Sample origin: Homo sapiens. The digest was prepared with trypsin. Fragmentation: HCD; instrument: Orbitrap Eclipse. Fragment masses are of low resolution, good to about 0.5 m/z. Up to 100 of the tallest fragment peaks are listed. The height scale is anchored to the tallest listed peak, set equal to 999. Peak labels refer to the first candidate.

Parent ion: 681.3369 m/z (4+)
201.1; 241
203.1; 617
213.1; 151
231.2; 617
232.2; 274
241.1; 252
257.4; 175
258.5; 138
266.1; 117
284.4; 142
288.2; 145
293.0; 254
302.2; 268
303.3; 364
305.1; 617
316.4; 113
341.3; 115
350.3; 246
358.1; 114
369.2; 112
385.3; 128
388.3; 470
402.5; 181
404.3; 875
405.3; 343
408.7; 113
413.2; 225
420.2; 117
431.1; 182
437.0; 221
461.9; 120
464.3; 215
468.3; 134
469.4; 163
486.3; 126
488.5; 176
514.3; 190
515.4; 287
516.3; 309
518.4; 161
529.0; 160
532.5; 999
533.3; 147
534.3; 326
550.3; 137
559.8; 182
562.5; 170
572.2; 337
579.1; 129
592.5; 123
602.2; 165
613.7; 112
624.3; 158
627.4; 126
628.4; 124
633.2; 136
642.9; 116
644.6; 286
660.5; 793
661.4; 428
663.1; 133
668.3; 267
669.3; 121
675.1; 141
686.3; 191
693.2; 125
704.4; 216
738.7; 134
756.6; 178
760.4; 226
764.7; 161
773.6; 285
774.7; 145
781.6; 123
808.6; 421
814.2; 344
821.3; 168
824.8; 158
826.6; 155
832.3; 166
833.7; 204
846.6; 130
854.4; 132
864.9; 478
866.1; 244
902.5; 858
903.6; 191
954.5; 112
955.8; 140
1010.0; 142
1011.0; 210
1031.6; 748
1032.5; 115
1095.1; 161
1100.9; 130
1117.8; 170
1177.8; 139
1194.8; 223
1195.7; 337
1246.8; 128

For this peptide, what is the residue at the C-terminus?
R = arginine.

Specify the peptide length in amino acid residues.
Its length is 20 residues.

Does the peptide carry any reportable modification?
Yes, this peptide carries a TMTpro tag on K10.

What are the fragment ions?
232.2 [y_2] | 303.3 [y_3] | 404.3 [y_4] | 532.5 [y_5] | 660.5 [y_6] | 773.6 [y_7] | 902.5 [y_8] | 1031.6 [y_9] | 516.3 [y_9++] | 1194.8 [y_10] | 814.2 [y_11++] | 864.9 [y_12++] | 231.2 [b_2] | 302.2 [b_3] | 704.4 [b_6] | 846.6 [b_11++] | 515.4 [y_5-NH3] | 413.2 [b_4-H2O] | 203.1 [a_2 or y_4++] | 533.3 [y_5 M+1] | 661.4 [y_6 M+1] | 774.7 [y_7 M+1] | 903.6 [y_8 M+1] | 1032.5 [y_9 M+1]

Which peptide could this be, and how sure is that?
TEAESWYQTK[+304.2071]YEELQQTAGR, very strong, 99%

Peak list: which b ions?
b2, b3, b6 and b11.